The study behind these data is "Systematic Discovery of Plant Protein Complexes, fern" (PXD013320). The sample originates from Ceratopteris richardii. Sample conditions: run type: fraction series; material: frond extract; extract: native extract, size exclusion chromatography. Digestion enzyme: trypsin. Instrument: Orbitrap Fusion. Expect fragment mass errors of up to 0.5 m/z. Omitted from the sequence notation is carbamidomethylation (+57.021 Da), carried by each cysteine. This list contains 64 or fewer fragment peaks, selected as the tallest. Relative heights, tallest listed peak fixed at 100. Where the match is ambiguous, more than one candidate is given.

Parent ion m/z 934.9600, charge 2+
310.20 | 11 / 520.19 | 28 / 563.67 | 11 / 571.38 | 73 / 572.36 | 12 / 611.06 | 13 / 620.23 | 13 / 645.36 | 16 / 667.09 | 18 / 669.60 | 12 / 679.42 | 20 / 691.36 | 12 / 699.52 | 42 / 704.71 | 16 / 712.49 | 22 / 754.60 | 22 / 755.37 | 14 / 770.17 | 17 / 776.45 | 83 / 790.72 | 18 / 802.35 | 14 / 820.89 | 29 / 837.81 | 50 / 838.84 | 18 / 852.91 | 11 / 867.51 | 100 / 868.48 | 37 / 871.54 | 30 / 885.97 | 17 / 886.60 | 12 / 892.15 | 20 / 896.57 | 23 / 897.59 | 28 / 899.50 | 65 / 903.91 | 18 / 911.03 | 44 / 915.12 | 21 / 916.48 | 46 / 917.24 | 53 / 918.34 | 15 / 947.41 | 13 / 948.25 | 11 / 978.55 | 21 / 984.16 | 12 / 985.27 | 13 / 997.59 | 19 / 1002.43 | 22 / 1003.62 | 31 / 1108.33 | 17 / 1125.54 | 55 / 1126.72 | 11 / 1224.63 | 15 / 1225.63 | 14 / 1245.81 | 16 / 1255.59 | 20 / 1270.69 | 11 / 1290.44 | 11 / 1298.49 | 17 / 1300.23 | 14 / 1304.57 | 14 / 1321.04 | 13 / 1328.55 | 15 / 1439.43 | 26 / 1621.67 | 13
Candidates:
* STEPETVEEPAKPPETK [secure, 99%]
Chemical formula: C80H129N19O32 | Precursor mass error: +0.2 ppm | Share of listed intensity explained: 33% | Bond coverage: 7 of 16 | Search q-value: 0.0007 | Measured neutral mass: 1867.905 Da
Fragment annotation:
| m/z | ion |
|---|---|
| 571.38 | y5 |
| 699.52 | y6 |
| 867.51 | y8 |
| 1125.54 | y10 |
| 1224.63 | y11 |
| 776.45 | y14++ |
| 645.36 | b6 |
| 1002.43 | b9 |
| 1298.49 | b12 |
| 1621.67 | b15 |
| 978.55 | y9-H2O |
| 572.36 | y5 isotope |
| 868.48 | y8 isotope |
| 1126.72 | y10 isotope |